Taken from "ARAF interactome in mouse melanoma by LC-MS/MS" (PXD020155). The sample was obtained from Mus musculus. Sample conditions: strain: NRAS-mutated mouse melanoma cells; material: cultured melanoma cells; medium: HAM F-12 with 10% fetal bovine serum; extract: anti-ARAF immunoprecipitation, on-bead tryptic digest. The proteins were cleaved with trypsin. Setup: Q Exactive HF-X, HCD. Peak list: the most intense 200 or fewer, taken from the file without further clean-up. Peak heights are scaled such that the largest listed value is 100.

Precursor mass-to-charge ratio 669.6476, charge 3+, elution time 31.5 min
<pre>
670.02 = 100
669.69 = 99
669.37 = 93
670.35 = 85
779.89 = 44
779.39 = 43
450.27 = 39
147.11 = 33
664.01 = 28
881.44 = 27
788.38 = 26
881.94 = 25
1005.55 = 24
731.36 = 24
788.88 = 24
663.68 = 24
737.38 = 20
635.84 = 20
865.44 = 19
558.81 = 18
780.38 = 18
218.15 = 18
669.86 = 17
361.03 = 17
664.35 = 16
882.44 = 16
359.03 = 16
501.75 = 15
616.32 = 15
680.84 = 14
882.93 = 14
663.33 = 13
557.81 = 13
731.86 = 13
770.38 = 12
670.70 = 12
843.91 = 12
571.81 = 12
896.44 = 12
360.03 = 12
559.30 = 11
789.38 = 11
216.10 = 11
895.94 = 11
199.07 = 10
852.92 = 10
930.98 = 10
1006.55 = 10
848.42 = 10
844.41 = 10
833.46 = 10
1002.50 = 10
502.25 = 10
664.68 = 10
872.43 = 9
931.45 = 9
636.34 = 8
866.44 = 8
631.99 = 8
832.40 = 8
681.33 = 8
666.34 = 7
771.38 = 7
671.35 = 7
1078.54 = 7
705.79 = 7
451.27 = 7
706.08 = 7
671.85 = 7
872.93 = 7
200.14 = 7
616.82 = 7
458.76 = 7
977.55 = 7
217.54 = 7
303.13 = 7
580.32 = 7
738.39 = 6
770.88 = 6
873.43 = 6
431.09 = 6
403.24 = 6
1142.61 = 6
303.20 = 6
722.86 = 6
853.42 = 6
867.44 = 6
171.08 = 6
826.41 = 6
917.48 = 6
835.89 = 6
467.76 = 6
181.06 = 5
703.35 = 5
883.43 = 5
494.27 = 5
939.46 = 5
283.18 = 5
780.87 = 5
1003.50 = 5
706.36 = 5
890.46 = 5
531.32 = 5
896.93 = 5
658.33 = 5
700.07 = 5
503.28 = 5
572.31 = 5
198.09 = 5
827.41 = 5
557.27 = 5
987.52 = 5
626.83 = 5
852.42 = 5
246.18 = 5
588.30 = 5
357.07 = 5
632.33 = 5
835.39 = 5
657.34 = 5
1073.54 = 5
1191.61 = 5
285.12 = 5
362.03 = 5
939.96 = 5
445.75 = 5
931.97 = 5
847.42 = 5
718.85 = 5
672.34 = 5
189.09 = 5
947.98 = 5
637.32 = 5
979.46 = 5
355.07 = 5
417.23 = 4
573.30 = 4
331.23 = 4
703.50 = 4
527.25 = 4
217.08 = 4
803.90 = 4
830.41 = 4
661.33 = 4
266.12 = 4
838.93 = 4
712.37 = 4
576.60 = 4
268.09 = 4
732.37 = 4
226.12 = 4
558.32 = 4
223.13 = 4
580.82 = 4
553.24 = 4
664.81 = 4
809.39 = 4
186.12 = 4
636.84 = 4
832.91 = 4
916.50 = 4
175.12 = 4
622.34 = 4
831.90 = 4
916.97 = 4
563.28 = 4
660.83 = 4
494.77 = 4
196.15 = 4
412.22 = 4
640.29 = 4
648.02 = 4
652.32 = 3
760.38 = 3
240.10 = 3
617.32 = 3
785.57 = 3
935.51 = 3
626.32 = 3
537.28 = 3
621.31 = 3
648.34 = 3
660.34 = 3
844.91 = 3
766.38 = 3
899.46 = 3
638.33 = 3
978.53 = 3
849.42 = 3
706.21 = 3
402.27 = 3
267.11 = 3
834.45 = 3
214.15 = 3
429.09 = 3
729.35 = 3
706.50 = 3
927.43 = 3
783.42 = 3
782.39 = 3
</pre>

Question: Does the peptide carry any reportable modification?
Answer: None.

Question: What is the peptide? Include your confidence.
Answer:
- ESSQNTEDSRLNDEAIAK 99%

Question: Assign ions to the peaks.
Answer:
ion	m/z
y1	147.11
a2	189.09
b2-H2O	199.07
y2-H2O	200.14
b2	217.08
y2	218.15
SSQ-H2O internal	285.12
SSQ internal	303.13
y3	331.23
y4	402.27
y5	531.32
y10++	558.81
y10++ isotope	559.30
y11++	616.32
y11++ isotope	616.82
y11++ 2nd isotope	617.32
y12++	680.84
y12++ isotope	681.33
y13-NH3++	722.86
y13++	731.36
y13++ isotope	731.86
y13++ 2nd isotope	732.37
y7	760.38
y14-H2O++	779.39
y14-H2O++ isotope	779.89
y14-H2O++ 2nd isotope	780.38
y14++	788.38
y14++ isotope	788.88
y14++ 2nd isotope	789.38
y15-NH3++	843.91
y15-NH3++ isotope	844.41
y15-NH3++ 2nd isotope	844.91
y15++	852.42
y16++	895.94
y16++ isotope	896.44
y16++ 2nd isotope	896.93
y17++	939.46
y17++ isotope	939.96

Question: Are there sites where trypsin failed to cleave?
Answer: 1, after R10.

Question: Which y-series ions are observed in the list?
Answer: y1, y2, y3, y4, y5, y7, y10, y11, y12, y13, y14, y15, y16 and y17.